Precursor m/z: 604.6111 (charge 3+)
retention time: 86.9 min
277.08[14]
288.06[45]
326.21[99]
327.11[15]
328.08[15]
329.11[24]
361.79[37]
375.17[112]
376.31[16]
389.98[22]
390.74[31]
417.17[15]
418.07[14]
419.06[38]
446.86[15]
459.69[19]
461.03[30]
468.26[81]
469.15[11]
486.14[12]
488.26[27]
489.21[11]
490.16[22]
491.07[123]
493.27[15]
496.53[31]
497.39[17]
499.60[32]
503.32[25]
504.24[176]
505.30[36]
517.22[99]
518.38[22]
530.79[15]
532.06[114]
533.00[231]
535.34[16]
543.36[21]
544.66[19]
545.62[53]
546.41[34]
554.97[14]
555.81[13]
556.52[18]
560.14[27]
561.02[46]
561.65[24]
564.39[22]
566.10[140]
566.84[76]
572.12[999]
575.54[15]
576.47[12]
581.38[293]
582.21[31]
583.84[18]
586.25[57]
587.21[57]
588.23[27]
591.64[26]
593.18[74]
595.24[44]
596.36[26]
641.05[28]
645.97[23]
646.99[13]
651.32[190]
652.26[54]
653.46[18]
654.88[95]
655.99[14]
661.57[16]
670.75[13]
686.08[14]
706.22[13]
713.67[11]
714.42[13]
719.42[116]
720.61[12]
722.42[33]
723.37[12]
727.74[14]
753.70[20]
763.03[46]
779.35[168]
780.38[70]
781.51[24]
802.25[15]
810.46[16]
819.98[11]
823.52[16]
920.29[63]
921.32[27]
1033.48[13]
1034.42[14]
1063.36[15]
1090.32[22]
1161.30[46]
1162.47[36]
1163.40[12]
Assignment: S(ph)PPESLNDLGAFESLR, moderate; or SPPES(ph)LNDLGAFESLR, very low
Protein match: Syndetin (Vps50, Q8CI71)
Protein's organism: Mus musculus
Precursor neutral mass: 1810.811 Da
Peaks accounted for for the leading candidate:
y3	375.17
y4	504.24
y5	651.32
y5²⁺	326.21
y6	722.42
y7	779.35
b4	491.07
b8	920.29
b9²⁺	517.22
b10	1090.32
b11²⁺	581.38
b12²⁺	654.88
b13²⁺	719.42
b5-H2O	560.14
b6-H3PO4	593.18
b9-H3PO4²⁺	468.26
b11-H3PO4²⁺	532.06
parent-H3PO4³⁺	572.12
y3 iso1	376.31
y4 iso1	505.30
y6 iso1	723.37
y7 iso1	780.38
b8 iso1	921.32

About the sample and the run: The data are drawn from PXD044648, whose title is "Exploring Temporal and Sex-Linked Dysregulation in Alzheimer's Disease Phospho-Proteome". Sample source (organism): Mus musculus. The sample: material: hippocampus; time: 9 months of age; extract: TiO2-enriched phosphopeptides. Proteolysis was carried out with trypsin. The measurements used LTQ Orbitrap Elite as the mass spectrometer and CID for fragmentation. Fragment masses are of low resolution, good to about 0.5 m/z.